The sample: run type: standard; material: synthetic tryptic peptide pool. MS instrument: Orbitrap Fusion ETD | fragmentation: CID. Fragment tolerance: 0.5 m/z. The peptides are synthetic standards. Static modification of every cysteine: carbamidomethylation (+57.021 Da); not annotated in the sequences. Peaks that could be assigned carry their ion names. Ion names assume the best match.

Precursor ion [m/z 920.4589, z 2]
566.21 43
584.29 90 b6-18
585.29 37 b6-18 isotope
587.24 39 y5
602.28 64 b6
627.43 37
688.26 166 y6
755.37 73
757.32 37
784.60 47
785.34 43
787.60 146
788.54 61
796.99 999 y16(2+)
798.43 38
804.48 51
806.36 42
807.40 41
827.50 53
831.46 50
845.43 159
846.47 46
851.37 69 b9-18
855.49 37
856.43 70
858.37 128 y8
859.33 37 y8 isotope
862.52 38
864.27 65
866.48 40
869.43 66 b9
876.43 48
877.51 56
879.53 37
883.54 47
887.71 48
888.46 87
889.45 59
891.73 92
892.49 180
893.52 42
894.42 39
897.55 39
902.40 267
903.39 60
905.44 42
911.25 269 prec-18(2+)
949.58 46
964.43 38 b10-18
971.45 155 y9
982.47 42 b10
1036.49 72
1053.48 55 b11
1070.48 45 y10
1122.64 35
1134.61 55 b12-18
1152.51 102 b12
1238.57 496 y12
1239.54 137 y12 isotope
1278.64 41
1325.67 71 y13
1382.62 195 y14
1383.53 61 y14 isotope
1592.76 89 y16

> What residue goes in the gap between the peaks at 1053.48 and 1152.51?
Peak-to-peak difference 99.03; matches valine (V), residue mass 99.07.

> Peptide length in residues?
Length: 18 residues.

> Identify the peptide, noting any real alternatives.
SCPLGSPAVLAVTTGWSH - almost certain

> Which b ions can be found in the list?
b6, b9, b10, b11 and b12.

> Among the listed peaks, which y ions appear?
y5, y6, y8, y9, y10, y12, y13, y14 and y16.

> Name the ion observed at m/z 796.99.
Identity of m/z 796.99: y16(2+) - the last 16 residues (PLGSPAVLAVTTGWSH), charge 2+.